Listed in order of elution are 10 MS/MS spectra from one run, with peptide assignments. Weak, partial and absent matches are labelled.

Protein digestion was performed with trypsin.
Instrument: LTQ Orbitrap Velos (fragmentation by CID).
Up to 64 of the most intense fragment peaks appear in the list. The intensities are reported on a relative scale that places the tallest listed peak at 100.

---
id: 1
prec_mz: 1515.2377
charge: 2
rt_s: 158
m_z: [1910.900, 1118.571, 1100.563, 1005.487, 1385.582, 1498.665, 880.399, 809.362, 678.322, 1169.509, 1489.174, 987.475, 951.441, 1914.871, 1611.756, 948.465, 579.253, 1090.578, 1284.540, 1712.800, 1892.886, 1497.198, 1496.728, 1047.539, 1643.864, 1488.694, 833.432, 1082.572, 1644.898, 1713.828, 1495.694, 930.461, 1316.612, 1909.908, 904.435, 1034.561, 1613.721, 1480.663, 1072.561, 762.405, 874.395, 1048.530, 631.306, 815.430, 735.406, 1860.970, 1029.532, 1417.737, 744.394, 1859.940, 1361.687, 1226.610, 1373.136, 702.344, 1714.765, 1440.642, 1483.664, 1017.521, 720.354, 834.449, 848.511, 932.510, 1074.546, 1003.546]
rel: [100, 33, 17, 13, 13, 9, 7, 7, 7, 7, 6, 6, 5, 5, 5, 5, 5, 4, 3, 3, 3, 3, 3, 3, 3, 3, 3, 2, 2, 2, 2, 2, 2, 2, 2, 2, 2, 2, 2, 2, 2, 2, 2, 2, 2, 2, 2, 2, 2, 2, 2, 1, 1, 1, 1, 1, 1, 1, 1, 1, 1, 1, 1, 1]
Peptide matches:
- LTAYELAADGIPTTLITDSMAAMVMSQ[Deamidated]GR as its M+1 isotope	90%
Calculated mass: 3027.4603 Da
Intensity explained: 77%
Peak annotations:
y18 1910.900
b11 1118.571
b11-H2O 1100.563
b10 1005.487
y13 1385.582
y14 1498.665
y8 880.399
y7 809.362
y6 678.322
y11 1169.509
b10-H2O 987.475
y9 951.441
y15 1611.756
b9 948.465
y5 579.253
a11 1090.578
y12 1284.540
y16 1712.800
y18-H2O 1892.886
b8 833.432
b9-H2O 930.461
y14-H2O 1480.663
b7 762.405
b8-H2O 815.430
b7-H2O 744.394

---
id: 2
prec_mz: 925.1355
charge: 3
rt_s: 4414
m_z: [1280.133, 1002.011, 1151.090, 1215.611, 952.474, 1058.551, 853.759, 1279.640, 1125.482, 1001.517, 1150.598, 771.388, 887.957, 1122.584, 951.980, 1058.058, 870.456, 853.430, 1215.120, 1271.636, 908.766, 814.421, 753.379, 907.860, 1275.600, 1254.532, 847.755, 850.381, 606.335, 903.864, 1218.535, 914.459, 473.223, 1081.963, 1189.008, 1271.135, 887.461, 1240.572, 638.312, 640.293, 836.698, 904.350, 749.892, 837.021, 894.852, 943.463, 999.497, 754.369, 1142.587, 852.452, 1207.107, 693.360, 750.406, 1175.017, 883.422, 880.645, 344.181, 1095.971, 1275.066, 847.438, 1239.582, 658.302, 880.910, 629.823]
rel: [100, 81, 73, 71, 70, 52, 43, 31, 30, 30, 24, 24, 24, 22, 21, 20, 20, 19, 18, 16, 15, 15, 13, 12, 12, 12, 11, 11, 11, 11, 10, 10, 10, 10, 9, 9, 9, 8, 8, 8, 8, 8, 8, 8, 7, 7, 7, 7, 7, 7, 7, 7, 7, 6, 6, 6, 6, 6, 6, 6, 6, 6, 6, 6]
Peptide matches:
- TLEEGQLVEFEIQSGAKGPQ[Deamidated]AANVQ[Deamidated]K	30%
- TLEEGQLVEFEIQSGAKGPQAAN[Deamidated]VQ[Deamidated]K	30%
- TLEEGQLVEFEIQSGAKGPQ[Deamidated]AAN[Deamidated]VQK	25%
Too few site-determining ions to place the modification firmly.
Peak annotations, taking the likeliest candidate:
y24 2+ 1280.133
y19 2+ 1002.011
y22 2+ 1151.090
y23 2+ 1215.611
y18 2+ 952.474
y20 2+ 1058.551
y24 3+ 853.759
b7 771.388
y17 2+ 887.957
y21 2+ 1122.584
b8 870.456
b8-NH3 853.430
y24-NH3 2+ 1271.636
y16 2+ 814.421
b7-H2O 753.379
b11 1275.600
y9 914.459
b4 473.223
y24-H2O 2+ 1271.135
b6-H2O 640.293
y15 2+ 749.892
y18-H2O 2+ 943.463
b9 999.497
b7-NH3 754.369
y22-NH3 2+ 1142.587
b8-H2O 852.452
y23-NH3 2+ 1207.107
y14 2+ 693.360
b3 344.181
b6 658.302

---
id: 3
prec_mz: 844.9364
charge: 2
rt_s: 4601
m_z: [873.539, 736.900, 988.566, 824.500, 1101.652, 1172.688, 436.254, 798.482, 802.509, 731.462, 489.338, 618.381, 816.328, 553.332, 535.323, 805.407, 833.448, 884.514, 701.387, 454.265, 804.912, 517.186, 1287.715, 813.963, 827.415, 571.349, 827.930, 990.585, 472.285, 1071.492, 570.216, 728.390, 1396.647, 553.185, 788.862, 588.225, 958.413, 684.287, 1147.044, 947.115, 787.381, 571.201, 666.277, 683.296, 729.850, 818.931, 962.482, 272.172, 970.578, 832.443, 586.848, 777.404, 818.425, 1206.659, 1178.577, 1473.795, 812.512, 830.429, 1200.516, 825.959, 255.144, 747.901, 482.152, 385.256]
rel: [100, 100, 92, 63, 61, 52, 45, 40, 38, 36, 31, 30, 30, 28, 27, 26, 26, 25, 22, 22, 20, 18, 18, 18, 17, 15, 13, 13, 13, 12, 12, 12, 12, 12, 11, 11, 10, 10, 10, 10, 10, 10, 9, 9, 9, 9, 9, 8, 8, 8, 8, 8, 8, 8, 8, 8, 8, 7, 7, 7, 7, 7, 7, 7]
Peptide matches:
- SQ[Deamidated]ANDALN[Deamidated]AALETIKK	98%
Calculated mass: 1687.8628 Da
Intensity explained: 54%
Peak annotations:
y8 873.539
y14 2+ 736.900
y9 988.566
y10 1101.652
y11 1172.688
y7 802.509
y6 731.462
y4 489.338
y5 618.381
b8 816.328
y13 2+ 701.387
b5 517.186
y12 1287.715
b11 1071.492
b6-H2O 570.216
y14-NH3 2+ 728.390
b14-H2O 1396.647
b6 588.225
b10 958.413
b7-NH3 684.287
b6-NH3 571.201
b7-H2O 683.296
y11 2+ 586.848

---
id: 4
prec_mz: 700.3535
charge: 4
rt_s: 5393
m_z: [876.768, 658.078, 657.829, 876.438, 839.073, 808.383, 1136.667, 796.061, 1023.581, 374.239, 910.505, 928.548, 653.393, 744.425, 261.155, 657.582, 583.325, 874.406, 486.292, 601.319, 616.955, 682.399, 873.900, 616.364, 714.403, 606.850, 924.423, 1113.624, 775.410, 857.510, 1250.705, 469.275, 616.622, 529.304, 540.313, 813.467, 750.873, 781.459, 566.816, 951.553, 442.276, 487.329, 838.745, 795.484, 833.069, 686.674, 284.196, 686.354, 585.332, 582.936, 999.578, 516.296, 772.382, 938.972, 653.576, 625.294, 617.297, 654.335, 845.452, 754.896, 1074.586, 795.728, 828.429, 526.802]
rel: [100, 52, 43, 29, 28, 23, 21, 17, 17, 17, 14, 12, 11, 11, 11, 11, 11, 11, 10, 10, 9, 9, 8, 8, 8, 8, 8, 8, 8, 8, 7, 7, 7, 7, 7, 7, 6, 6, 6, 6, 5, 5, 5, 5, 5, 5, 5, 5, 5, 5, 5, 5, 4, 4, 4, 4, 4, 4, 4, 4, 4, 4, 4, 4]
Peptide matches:
- AVLEAKPQ[Deamidated]ITMDDGADLVSMLHSDLK	35%
Peak annotations:
y24 3+ 876.768
y24 4+ isotope 658.078
y24 4+ 657.829
b17-H2O 2+ 876.438
y23 3+ 839.073
y15 2+ 808.383
y22 3+ 796.061
b11-H2O 2+ 583.325
y16 2+ isotope 874.406
y17 3+ isotope 616.955
y16 2+ 873.900
y17 2+ 924.423
y17 3+ 616.622
y14 2+ 750.873
b9 951.553
b3 284.196
y16 3+ 582.936
y21 3+ 772.382
b10 2+ 526.802

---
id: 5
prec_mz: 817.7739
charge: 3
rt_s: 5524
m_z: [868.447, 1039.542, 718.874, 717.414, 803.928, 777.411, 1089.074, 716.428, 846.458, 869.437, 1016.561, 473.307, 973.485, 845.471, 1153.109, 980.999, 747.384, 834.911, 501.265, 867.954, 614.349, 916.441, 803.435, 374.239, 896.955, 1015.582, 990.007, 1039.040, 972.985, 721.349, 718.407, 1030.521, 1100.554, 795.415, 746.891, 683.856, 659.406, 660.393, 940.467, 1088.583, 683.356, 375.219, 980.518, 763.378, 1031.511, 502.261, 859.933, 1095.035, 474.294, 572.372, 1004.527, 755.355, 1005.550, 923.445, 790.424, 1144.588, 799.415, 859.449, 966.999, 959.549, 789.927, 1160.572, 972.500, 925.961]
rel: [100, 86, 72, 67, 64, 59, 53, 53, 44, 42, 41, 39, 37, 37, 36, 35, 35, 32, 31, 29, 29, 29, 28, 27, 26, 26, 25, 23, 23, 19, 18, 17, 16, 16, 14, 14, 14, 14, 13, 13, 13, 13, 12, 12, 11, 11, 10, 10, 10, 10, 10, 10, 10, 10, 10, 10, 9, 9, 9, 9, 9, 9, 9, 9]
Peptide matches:
- ALEEPLRQ[Deamidated]IAQ[Deamidated]NAGLEGSVVVQK	50%
- ALEEPLRQIAQ[Deamidated]N[Deamidated]AGLEGSVVVQK	20%
- ALEEPLRQ[Deamidated]IAQN[Deamidated]AGLEGSVVVQK	15%
Too few site-determining ions to place the modification firmly.
Peak annotations, taking the likeliest candidate:
b16 2+ 868.447
b20 2+ 1039.542
b13 2+ 718.874
b15 2+ 803.928
b21 2+ 1089.074
y7 716.428
y4 473.307
y8 845.471
b22 2+ 1153.109
b19-H2O 2+ 980.999
b14 2+ 747.384
y3 374.239
b17 2+ 896.955
y10 1015.582
b19 2+ 990.007
b15-NH3 2+ 795.415
b12 2+ isotope 683.856
y6 659.406
b18 2+ 940.467
b12 2+ 683.356
b16-NH3 2+ 859.933
y5 572.372
b22-NH3 2+ 1144.588
b16-H2O 2+ 859.449

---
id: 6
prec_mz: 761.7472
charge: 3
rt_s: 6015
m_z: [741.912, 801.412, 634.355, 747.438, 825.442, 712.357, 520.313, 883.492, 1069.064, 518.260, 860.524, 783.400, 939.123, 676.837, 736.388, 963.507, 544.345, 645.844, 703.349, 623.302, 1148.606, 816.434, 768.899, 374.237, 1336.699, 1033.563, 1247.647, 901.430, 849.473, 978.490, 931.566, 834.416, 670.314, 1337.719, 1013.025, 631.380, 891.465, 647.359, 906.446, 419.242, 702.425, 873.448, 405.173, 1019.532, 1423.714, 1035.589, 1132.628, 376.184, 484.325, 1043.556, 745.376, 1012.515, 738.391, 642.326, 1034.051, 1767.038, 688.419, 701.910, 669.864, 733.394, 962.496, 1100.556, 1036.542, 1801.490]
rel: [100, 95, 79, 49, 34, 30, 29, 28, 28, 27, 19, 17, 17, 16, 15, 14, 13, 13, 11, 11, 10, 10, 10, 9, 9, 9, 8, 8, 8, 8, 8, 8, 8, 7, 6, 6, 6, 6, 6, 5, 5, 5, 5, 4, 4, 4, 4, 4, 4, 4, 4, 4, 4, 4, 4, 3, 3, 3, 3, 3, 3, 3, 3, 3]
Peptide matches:
- FAAN[Deamidated]LPSVPPDELALLNPYLK	85%
Calculated mass: 2282.2198 Da
Intensity explained: 54%
Peak annotations:
y13 2+ 741.912
b8 801.412
y5 634.355
y6 747.438
y4 520.313
y16 2+ 883.492
b5 518.260
y7 860.524
b8-H2O 783.400
int(PPDELA) 623.302
b10-NH3 978.490
y8 931.566
b4 405.173
b14 1423.714
y13-NH3 2+ 733.394

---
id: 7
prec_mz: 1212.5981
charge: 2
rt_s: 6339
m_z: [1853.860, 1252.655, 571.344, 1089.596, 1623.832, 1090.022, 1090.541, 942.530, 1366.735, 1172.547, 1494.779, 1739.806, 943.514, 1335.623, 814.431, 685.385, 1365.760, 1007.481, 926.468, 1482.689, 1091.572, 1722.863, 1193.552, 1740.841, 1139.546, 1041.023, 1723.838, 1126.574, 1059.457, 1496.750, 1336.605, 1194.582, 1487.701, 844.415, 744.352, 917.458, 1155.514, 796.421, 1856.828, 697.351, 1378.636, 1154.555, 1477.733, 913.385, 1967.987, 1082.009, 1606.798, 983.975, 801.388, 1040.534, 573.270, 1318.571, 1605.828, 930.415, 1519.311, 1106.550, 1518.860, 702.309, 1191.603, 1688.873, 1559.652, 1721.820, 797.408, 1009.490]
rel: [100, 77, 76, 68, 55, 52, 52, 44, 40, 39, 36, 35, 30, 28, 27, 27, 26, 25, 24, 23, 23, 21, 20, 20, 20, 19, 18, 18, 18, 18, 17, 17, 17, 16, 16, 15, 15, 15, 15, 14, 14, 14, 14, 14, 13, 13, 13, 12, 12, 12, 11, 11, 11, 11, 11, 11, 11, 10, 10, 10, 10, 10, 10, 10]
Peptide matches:
- MNVLDQ[Deamidated]VEQ[Deamidated]LYFKENPIDVK	99%
Calculated mass: 2423.1930 Da
Intensity explained: 66%
Peak annotations:
b15 1853.860
y10 1252.655
y5 571.344
y9 1089.596
y13 1623.832
b18 2+ 1090.022
y8 942.530
b10 1172.547
y12 1494.779
b14 1739.806
b11 1335.623
y7 814.431
y6 685.385
y11 1365.760
y15 2+ 926.468
b12 1482.689
y14 1722.863
b19 2+ 1139.546
b9 1059.457
y15-H2O 2+ 917.458
b10-NH3 1155.514
y7-H2O 796.421
b10-H2O 1154.555
y12-NH3 1477.733
b8-NH3 913.385
y13-NH3 1606.798
y16 2+ 983.975
b7 801.388
y17 2+ 1040.534
b5 573.270
b11-NH3 1318.571
y13-H2O 1605.828
b8 930.415
b6 702.309
b14-H2O 1721.820
y7-NH3 797.408

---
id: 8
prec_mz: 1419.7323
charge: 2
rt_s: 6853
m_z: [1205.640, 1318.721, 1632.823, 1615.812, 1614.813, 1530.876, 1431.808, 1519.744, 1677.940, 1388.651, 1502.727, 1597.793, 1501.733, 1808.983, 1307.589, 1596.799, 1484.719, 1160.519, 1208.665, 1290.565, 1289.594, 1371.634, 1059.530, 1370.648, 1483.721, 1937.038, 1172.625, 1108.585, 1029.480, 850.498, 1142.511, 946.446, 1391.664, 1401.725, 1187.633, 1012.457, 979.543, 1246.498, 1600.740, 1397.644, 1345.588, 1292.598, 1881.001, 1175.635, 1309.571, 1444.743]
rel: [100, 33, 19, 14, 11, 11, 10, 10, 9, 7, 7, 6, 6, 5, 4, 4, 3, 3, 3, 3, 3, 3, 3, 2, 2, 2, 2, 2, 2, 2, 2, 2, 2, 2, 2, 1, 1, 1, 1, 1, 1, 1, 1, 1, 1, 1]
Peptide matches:
- VQELSTENGAMFVLLPEETFTQIIK as its M+1 isotope	85%
Calculated mass: 2836.4568 Da
Intensity explained: 86%
Peak annotations:
y10 1205.640
y11 1318.721
b15 1632.823
b15-NH3 1615.812
b15-H2O 1614.813
y13 1530.876
y12 1431.808
b14 1519.744
y14 1677.940
b13-H2O 1388.651
b14-NH3 1502.727
b14-H2O 1501.733
y15 1808.983
b12 1307.589
b11 1160.519
b12-NH3 1290.565
y17 1937.038
y9 1108.585
b10 1029.480
y7 850.498
b11-H2O 1142.511
y10-H2O 1187.633
b10-NH3 1012.457
y8 979.543

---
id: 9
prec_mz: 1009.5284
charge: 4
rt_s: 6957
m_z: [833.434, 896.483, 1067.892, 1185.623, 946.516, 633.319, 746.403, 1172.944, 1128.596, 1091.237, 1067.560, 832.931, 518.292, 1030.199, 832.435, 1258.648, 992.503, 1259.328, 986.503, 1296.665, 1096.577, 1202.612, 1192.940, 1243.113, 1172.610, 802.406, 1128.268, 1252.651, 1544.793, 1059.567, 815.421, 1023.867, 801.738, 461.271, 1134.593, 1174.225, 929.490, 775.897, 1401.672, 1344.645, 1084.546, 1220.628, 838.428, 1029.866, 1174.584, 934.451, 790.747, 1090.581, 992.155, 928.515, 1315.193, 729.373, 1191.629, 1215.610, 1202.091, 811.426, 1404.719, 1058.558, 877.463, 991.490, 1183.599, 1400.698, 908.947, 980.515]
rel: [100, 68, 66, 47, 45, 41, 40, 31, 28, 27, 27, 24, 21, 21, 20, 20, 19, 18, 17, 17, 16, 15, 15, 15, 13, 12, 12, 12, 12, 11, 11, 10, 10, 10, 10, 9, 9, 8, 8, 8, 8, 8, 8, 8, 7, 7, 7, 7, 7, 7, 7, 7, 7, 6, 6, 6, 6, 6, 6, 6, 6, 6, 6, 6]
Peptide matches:
- KAIENVEGPIRDAVEGLPAEDQALIDETLISLDGSLNK as its M+2 isotope	90%
Calculated mass: 4032.0903 Da
Intensity explained: 55%
Peak annotations:
y8 833.434
b17 2+ 896.483
b30 3+ isotope 1067.892
y9 946.516
y6 633.319
y7 746.403
b33 3+ isotope 1172.944
b30 3+ 1067.560
y5 518.292
b29 3+ isotope 1030.199
b24 2+ 1258.648
b31 3+ 1096.577
b33 3+ 1172.610
y8-H2O 815.421
b23 3+ 801.738
y4 461.271
y9-NH3 929.490
b35 3+ 1220.628
b29 3+ 1029.866
y9-H2O 928.515
b25 2+ 1315.193
y7-NH3 729.373
b15 2+ 811.426
y13 1404.719

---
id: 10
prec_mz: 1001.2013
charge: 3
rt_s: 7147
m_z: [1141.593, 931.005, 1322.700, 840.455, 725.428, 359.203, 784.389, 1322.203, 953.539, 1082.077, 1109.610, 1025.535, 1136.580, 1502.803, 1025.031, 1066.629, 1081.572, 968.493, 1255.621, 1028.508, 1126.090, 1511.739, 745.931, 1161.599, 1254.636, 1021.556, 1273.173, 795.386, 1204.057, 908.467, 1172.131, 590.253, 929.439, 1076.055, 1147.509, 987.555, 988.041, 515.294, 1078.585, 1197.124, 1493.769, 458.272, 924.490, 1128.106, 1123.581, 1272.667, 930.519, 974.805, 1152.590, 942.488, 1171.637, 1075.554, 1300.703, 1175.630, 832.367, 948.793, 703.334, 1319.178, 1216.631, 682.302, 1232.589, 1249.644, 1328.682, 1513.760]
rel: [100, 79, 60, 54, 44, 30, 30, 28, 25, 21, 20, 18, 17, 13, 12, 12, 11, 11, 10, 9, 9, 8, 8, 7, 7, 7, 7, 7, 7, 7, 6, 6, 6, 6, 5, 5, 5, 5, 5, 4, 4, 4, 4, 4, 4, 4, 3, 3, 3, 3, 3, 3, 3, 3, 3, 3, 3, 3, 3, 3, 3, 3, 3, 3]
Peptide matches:
- IVPVEDMPFLPDGTPVDIILN[Deamidated]PLGVPSR	90%
Calculated mass: 3000.5882 Da
Intensity explained: 54%
Peak annotations:
b10 1141.593
y18 2+ 931.005
y8 840.455
y7 725.428
y3 359.203
b7 784.389
y9 953.539
y21 2+ 1109.610
y10 1066.629
b9 1028.508
b14 1511.739
y14 2+ 745.931
y19 2+ 987.555
y5 515.294
y4 458.272
b10-H2O 1123.581